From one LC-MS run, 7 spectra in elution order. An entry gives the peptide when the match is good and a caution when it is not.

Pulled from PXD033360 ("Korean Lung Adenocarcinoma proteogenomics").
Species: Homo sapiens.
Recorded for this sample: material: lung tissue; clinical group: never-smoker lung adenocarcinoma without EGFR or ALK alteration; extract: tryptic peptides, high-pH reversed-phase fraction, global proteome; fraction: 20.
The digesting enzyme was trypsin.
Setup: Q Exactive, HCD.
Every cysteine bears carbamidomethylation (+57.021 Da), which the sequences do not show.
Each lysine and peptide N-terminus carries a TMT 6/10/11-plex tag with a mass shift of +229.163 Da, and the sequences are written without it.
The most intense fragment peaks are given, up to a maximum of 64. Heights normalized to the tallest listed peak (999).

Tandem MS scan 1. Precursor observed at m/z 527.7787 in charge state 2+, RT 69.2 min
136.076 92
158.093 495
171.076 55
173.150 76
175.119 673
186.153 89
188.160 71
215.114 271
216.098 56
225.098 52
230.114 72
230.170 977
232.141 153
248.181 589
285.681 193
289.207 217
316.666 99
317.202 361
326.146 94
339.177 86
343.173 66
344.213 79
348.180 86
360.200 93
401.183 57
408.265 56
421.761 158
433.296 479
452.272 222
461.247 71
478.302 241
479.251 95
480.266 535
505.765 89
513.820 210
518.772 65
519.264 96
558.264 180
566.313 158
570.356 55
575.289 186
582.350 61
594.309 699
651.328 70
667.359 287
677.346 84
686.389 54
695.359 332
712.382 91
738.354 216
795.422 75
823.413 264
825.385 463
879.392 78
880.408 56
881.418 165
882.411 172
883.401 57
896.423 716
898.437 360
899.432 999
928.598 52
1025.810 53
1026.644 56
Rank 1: SYNTQGR (99%)
Labelled peaks:
136.076 92 imm(Y)
158.093 495 y1-NH3
171.076 55 ?
173.150 76 ?
175.119 673 y1
186.153 89 ?
188.160 71 ?
215.114 271 y2-NH3
216.098 56 int. NT
225.098 52 ?
230.114 72 int. TQ
230.170 977 whole tag
232.141 153 y2
248.181 589 ?
285.681 193 ?
289.207 217 a1
316.666 99 ?
317.202 361 b1
326.146 94 ?
339.177 86 ?
343.173 66 y3-NH3
344.213 79 ?
348.180 86 ?
360.200 93 y3
401.183 57 ?
408.265 56 ?
421.761 158 ?
433.296 479 ?
452.272 222 a2
461.247 71 y4
478.302 241 ?
479.251 95 ?
480.266 535 b2
505.765 89 ?
513.820 210 ?
518.772 65 p-H2O++
519.264 96 p-NH3++
558.264 180 y5-NH3
566.313 158 a3
570.356 55 ?
575.289 186 y5
582.350 61 ?
594.309 699 b3
651.328 70 ?
667.359 287 a4
677.346 84 b4-H2O
686.389 54 ?
695.359 332 b4
712.382 91 ?
738.354 216 y6
795.422 75 a5
823.413 264 b5
825.385 463 ?
879.392 78 ?
880.408 56 ?
881.418 165 ?
882.411 172 ?
883.401 57 ?
896.423 716 ?
898.437 360 ?
899.432 999 ?
928.598 52 ?
1025.810 53 ?
1026.644 56 ?

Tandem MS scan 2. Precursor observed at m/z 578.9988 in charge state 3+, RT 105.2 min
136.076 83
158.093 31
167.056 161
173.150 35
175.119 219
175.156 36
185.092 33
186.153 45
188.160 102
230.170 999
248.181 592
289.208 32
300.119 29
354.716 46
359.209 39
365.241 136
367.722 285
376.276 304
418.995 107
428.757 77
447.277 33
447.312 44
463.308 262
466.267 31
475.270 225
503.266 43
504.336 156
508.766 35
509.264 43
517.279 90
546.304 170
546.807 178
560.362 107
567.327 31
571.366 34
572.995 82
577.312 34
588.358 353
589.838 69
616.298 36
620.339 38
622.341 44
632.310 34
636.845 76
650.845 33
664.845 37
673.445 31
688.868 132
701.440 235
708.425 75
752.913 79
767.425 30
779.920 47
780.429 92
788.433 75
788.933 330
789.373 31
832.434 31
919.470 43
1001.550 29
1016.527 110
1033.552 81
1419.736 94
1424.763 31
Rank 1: SGTLLPSDRDSK at M+1 (99%)
Labelled peaks:
136.076 83 ?
158.093 31 ?
167.056 161 ?
173.150 35 ?
175.119 219 ?
175.156 36 ?
185.092 33 ?
186.153 45 ?
188.160 102 ?
230.170 999 whole tag
248.181 592 ?
289.208 32 a1
300.119 29 int. PSD
354.716 46 ?
359.209 39 y4-NH3++
365.241 136 ?
367.722 285 y4++
376.276 304 y1
418.995 107 ?
428.757 77 ?
447.277 33 a3
447.312 44 ?
463.308 262 y2
466.267 31 ?
475.270 225 b3
503.266 43 ?
504.336 156 ?
508.766 35 y7-NH3++
509.264 43 y7-NH3++ 13C
517.279 90 y7++
546.304 170 ?
546.807 178 ?
560.362 107 a4
567.327 31 ?
571.366 34 ?
572.995 82 p-NH3+++
577.312 34 ?
588.358 353 b4
589.838 69 ?
616.298 36 ?
620.339 38 ?
622.341 44 ?
632.310 34 ?
636.845 76 ?
650.845 33 ?
664.845 37 ?
673.445 31 a5
688.868 132 ?
701.440 235 b5
708.425 75 ?
752.913 79 ?
767.425 30 ?
779.920 47 ?
780.429 92 ?
788.433 75 ?
788.933 330 ?
789.373 31 ?
832.434 31 y5-NH3
919.470 43 y6-NH3
1001.550 29 ?
1016.527 110 y7-NH3
1033.552 81 y7
1419.736 94 ?
1424.763 31 ?

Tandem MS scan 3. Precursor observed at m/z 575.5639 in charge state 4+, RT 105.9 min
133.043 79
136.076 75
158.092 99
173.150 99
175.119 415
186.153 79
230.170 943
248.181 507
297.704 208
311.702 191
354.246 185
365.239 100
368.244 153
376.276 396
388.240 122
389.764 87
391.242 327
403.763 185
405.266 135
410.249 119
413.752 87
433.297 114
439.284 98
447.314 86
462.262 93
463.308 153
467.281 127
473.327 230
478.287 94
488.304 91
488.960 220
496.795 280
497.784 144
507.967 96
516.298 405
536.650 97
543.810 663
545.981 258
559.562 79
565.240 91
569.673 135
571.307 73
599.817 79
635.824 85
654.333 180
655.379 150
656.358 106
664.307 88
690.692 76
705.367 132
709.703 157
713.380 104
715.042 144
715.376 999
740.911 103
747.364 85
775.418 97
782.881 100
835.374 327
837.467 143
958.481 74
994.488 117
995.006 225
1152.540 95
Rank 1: TGQPM[Oxidation]INLYTDRETGK at M+1 (75%) / TGQP[Oxidation]MINLYTDRETGK at M+1 (10%)
Labelled peaks for the first candidate:
133.043 79 ?
136.076 75 imm(Y)
158.092 99 ?
173.150 99 ?
175.119 415 ?
186.153 79 ?
230.170 943 whole tag
248.181 507 ?
297.704 208 ?
311.702 191 ?
354.246 185 ?
365.239 100 ?
368.244 153 ?
376.276 396 y1
388.240 122 b2
389.764 87 ?
391.242 327 ?
403.763 185 ?
405.266 135 ?
410.249 119 y5++
413.752 87 ?
433.297 114 y2
439.284 98 ?
447.314 86 ?
462.262 93 ?
463.308 153 ?
467.281 127 ?
473.327 230 ?
478.287 94 ?
488.304 91 a3
488.960 220 ?
496.795 280 ?
497.784 144 ?
507.967 96 ?
516.298 405 b3
536.650 97 ?
543.810 663 ?
545.981 258 ?
559.562 79 ?
565.240 91 ?
569.673 135 ?
571.307 73 ?
599.817 79 y8++
635.824 85 ?
654.333 180 ?
655.379 150 ?
656.358 106 y9++
664.307 88 ?
690.692 76 ?
705.367 132 ?
709.703 157 ?
713.380 104 y10++
715.042 144 ?
715.376 999 ?
740.911 103 ?
747.364 85 ?
775.418 97 ?
782.881 100 ?
835.374 327 ?
837.467 143 ?
958.481 74 ?
994.488 117 ?
995.006 225 ?
1152.540 95 ?

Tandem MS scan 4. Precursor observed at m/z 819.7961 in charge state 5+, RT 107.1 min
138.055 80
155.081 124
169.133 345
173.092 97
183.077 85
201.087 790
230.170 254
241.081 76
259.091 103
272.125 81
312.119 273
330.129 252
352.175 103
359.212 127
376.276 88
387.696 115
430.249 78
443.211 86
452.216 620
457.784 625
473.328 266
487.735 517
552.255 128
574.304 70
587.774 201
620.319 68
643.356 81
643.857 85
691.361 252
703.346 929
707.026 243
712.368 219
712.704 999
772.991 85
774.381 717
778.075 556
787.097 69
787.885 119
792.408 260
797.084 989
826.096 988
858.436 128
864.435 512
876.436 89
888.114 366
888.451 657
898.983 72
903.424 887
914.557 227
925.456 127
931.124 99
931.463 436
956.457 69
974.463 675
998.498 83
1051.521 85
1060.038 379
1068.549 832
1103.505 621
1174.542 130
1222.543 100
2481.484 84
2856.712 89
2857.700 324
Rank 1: EASGEAEAEAEEADSGPVPGGERPAGEGQGEPTSRPK at M+1 (99%)
Labelled peaks:
138.055 80 ?
155.081 124 int. GP
169.133 345 ?
173.092 97 int. EA-CO
183.077 85 int. EA-H2O
201.087 790 int. EA
230.170 254 whole tag
241.081 76 int. EE-H2O
259.091 103 int. EE
272.125 81 int. AEA
312.119 273 int. EAE-H2O
330.129 252 int. EAE
352.175 103 ?
359.212 127 b1
376.276 88 y1
387.696 115 ?
430.249 78 b2
443.211 86 ?
452.216 620 ?
457.784 625 y6++
473.328 266 y2
487.735 517 ?
552.255 128 ?
574.304 70 b4
587.774 201 ?
620.319 68 ?
643.356 81 y10++
643.857 85 y10++ 13C
691.361 252 ?
703.346 929 b5
707.026 243 ?
712.368 219 ?
712.704 999 y19+++
772.991 85 ?
774.381 717 b6
778.075 556 y21+++
787.097 69 ?
787.885 119 ?
792.408 260 ?
797.084 989 y22+++
826.096 988 y23+++
858.436 128 ?
864.435 512 y24+++
876.436 89 ?
888.114 366 y25+++
888.451 657 y25+++ 13C
898.983 72 ?
903.424 887 b7
914.557 227 y6
925.456 127 ?
931.124 99 y26+++
931.463 436 y26+++ 13C
956.457 69 b8-H2O
974.463 675 b8
998.498 83 ?
1051.521 85 ?
1060.038 379 y19-NH3++
1068.549 832 y19++
1103.505 621 b9
1174.542 130 b10
1222.543 100 ?
2481.484 84 ?
2856.712 89 ?
2857.700 324 ?

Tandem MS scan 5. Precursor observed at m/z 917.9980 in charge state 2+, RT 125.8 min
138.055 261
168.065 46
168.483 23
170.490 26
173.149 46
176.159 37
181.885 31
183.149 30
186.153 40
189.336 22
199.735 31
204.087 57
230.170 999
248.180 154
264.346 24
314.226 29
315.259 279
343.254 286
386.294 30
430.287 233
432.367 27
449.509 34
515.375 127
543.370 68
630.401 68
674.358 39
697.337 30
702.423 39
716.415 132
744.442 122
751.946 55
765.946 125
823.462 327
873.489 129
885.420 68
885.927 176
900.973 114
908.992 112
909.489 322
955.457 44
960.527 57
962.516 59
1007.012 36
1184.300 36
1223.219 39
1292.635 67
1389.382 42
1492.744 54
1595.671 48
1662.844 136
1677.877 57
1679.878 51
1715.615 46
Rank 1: ISLSNESNKVN[Deamidated]GN (80%) / ISLSNESNKVNGN[Deamidated] (20%)
Labelled peaks for the first candidate:
138.055 261 ?
168.065 46 ?
168.483 23 ?
170.490 26 ?
173.149 46 ?
176.159 37 ?
181.885 31 ?
183.149 30 ?
186.153 40 ?
189.336 22 ?
199.735 31 ?
204.087 57 ?
230.170 999 whole tag
248.180 154 ?
264.346 24 ?
314.226 29 ?
315.259 279 a1
343.254 286 b1
386.294 30 ?
430.287 233 b2
432.367 27 ?
449.509 34 ?
515.375 127 a3
543.370 68 b3
630.401 68 b4
674.358 39 ?
697.337 30 ?
702.423 39 ?
716.415 132 b9++
744.442 122 b5
751.946 55 ?
765.946 125 b10++
823.462 327 b11++
873.489 129 b6
885.420 68 ?
885.927 176 ?
900.973 114 ?
908.992 112 p-H2O++
909.489 322 p-NH3++
955.457 44 ?
960.527 57 b7
962.516 59 y7
1007.012 36 ?
1184.300 36 ?
1223.219 39 ?
1292.635 67 y10
1389.382 42 ?
1492.744 54 y12
1595.671 48 ?
1662.844 136 ?
1677.877 57 ?
1679.878 51 ?
1715.615 46 ?

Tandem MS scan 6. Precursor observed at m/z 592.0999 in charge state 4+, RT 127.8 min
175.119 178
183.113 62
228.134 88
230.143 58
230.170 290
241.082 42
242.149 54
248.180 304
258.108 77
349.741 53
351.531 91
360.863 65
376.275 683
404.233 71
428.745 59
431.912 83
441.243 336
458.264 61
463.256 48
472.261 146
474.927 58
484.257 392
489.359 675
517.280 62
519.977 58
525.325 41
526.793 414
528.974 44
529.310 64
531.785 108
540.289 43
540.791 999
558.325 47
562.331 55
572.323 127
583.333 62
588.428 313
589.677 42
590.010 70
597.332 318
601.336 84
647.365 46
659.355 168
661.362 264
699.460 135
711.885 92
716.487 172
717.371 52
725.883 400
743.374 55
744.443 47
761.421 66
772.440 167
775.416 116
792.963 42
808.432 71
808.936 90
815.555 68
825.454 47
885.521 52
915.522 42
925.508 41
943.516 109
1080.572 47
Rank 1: REINNSHIQEVVQVIK at M+1 (99%)
Labelled peaks:
175.119 178 ?
183.113 62 ?
228.134 88 int. IN
230.143 58 ?
230.170 290 whole tag
241.082 42 ?
242.149 54 int. IQ
248.180 304 ?
258.108 77 int. QE
349.741 53 ?
351.531 91 ?
360.863 65 b7+++
376.275 683 y1
404.233 71 ?
428.745 59 b5++
431.912 83 ?
441.243 336 b9+++
458.264 61 ?
463.256 48 b6-H2O++
472.261 146 b6++
474.927 58 ?
484.257 392 b10+++
489.359 675 y2
517.280 62 b11+++
519.977 58 ?
525.325 41 ?
526.793 414 ?
528.974 44 ?
529.310 64 ?
531.785 108 b7-H2O++
540.289 43 ?
540.791 999 b7++
558.325 47 ?
562.331 55 ?
572.323 127 ?
583.333 62 ?
588.428 313 y3
589.677 42 ?
590.010 70 ?
597.332 318 b8++
601.336 84 ?
647.365 46 ?
659.355 168 ?
661.362 264 b9++
699.460 135 y4-NH3
711.885 92 ?
716.487 172 y4
717.371 52 b10-NH3++
725.883 400 b10++
743.374 55 ?
744.443 47 ?
761.421 66 ?
772.440 167 ?
775.416 116 b11++
792.963 42 ?
808.432 71 ?
808.936 90 ?
815.555 68 y5
825.454 47 ?
885.521 52 ?
915.522 42 a6
925.508 41 b6-H2O
943.516 109 b6
1080.572 47 b7

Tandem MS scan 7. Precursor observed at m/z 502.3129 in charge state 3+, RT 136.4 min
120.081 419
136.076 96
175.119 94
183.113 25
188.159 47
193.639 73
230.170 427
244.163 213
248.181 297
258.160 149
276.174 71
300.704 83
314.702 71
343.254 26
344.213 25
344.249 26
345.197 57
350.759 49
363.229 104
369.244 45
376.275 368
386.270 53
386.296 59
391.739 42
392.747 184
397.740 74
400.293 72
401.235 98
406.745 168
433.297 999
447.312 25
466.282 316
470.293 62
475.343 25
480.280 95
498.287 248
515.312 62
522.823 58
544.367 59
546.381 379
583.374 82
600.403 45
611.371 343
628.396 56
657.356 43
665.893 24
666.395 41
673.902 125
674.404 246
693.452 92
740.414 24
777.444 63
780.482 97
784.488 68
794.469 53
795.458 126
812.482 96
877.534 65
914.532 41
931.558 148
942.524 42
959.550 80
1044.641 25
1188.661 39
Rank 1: RELPSFLGK (99%)
Labelled peaks:
120.081 419 imm(F)
136.076 96 ?
175.119 94 ?
183.113 25 ?
188.159 47 ?
193.639 73 b1++
230.170 427 whole tag
244.163 213 ?
248.181 297 ?
258.160 149 b2++
276.174 71 ?
300.704 83 ?
314.702 71 b3++
343.254 26 ?
344.213 25 ?
344.249 26 ?
345.197 57 ?
350.759 49 ?
363.229 104 b4++
369.244 45 ?
376.275 368 y1
386.270 53 b1
386.296 59 ?
391.739 42 ?
392.747 184 ?
397.740 74 b5-H2O++
400.293 72 ?
401.235 98 ?
406.745 168 b5++
433.297 999 y2
447.312 25 ?
466.282 316 ?
470.293 62 ?
475.343 25 ?
480.280 95 b6++
498.287 248 b2-NH3
515.312 62 b2
522.823 58 ?
544.367 59 ?
546.381 379 y3
583.374 82 ?
600.403 45 a3
611.371 343 b3-NH3
628.396 56 b3
657.356 43 ?
665.893 24 ?
666.395 41 ?
673.902 125 ?
674.404 246 ?
693.452 92 y4
740.414 24 ?
777.444 63 ?
780.482 97 y5
784.488 68 a5
794.469 53 b5-H2O
795.458 126 b5-NH3
812.482 96 b5
877.534 65 y6
914.532 41 ?
931.558 148 a6
942.524 42 b6-NH3
959.550 80 b6
1044.641 25 ?
1188.661 39 ?